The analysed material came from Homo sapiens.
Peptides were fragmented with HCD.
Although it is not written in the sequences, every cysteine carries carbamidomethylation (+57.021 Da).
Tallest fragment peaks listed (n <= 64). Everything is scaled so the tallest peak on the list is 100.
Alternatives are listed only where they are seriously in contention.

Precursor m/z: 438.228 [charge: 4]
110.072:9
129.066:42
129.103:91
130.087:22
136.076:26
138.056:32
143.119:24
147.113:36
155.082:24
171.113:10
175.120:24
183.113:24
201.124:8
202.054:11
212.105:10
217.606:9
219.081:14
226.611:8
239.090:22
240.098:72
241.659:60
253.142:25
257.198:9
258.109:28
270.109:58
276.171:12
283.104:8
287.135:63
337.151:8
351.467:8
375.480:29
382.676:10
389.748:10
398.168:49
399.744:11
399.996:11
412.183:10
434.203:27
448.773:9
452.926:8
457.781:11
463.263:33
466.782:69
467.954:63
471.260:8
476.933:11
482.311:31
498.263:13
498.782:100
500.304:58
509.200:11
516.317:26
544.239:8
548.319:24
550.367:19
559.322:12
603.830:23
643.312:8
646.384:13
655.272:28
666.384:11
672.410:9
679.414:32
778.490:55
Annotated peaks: 147.113 y1 | 550.367 y4 | 679.414 y5 | 778.490 y6 | 389.748 y6++ | 463.263 y7++ | 498.782 y8++ | 548.319 y9++ | 498.263 y13+++ | 258.109 b2 | 412.183 b4 | 655.272 b6 | 129.103 y1-H2O | 130.087 y1-NH3 | 257.198 y2-H2O | 466.782 y8-CH4SO++ | 516.317 y9-CH4SO++ | 603.830 y10-NH3++ | 240.098 b2-H2O | 337.151 b3-H2O | 509.200 b5-H2O | 270.109 int(PGD) | 398.168 int(QPGD)
Rank 1: EQPGDQVAM(+15.99)VEFKKK
Match confidence: 0.99
Modifications: oxidation on M9 | Explained intensity: 50% | Bond coverage: 9 of 14 | Organism: Homo sapiens | Order not shown by the fragments: E1-Q2, P3-G4, D5-Q6, F12-K14